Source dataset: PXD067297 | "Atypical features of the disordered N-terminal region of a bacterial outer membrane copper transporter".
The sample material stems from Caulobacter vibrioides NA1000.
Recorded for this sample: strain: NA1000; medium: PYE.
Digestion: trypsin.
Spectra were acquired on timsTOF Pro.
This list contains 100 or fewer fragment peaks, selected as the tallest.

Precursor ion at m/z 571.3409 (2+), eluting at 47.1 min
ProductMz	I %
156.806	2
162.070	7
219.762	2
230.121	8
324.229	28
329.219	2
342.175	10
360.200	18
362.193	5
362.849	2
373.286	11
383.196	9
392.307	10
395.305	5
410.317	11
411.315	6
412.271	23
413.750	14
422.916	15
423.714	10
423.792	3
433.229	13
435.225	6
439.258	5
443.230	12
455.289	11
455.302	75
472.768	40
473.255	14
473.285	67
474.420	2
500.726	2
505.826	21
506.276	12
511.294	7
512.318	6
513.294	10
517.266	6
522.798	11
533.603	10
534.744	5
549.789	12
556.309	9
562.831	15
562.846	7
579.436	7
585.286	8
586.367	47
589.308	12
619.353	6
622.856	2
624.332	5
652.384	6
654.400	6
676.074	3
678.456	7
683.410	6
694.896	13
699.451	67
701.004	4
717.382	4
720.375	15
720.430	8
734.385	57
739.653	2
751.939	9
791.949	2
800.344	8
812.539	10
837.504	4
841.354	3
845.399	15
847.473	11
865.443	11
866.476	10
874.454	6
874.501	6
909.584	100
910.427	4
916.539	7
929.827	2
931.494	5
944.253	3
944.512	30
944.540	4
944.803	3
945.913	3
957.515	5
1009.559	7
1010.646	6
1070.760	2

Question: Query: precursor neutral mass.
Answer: 1140.667 Da, the result of (m/z minus 1.00728) times 2.

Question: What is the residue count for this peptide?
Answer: It contains 11 residues.

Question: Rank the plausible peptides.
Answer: MTPILLLGAGR (prob. 99%)

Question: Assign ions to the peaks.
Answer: 360.200 = y4, 473.285 = y5, 586.367 = y6, 699.451 = y7, 812.539 = y8, 909.584 = y9, 455.302 = y9 2+, 1010.646 = y10, 505.826 = y10 2+, 443.230 = b4, 556.309 = b5, 562.831 = prec-NH3 2+, 324.229 = int PIL

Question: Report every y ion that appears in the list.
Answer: y4, y5, y6, y7, y8, y9 and y10.

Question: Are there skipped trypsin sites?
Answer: It has none.